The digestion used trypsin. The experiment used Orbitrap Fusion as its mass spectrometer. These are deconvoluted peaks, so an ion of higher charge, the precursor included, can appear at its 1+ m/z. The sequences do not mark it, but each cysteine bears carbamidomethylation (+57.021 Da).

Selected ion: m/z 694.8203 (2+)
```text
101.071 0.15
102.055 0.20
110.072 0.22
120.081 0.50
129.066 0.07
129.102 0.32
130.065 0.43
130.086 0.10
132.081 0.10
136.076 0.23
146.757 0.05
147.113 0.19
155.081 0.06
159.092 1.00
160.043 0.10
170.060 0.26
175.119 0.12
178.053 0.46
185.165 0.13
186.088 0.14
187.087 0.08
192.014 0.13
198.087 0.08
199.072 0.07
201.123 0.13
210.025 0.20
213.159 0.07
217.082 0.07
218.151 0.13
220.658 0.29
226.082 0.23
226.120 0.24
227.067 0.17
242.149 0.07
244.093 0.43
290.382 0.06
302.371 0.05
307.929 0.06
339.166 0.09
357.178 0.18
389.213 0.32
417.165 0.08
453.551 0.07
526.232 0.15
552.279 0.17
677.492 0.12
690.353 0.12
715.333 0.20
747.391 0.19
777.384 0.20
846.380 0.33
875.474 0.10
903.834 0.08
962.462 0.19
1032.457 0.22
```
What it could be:
1. QDIWMYYGNAK | confident, 99%
Modifications: none
Elemental formula: C64H89N15O18S
Precursor error: +2.1 ppm
Bonds covered: 8 of 10
Marked peaks:
mz,ion
159.092,Imm-W
244.093,b2
846.380,y7
129.102,y1-H2O
389.213,y4
136.076,Imm-Y
226.082,b2-H2O
1032.457,y8
715.333,y6
147.113,y1
357.178,b3
552.279,y5
227.067,b2-NH3
526.232,b4-NH3
101.071,a1
186.088,internal NA
201.123,y2-NH3
218.151,y2
130.086,y1-NH3
339.166,b3-H2O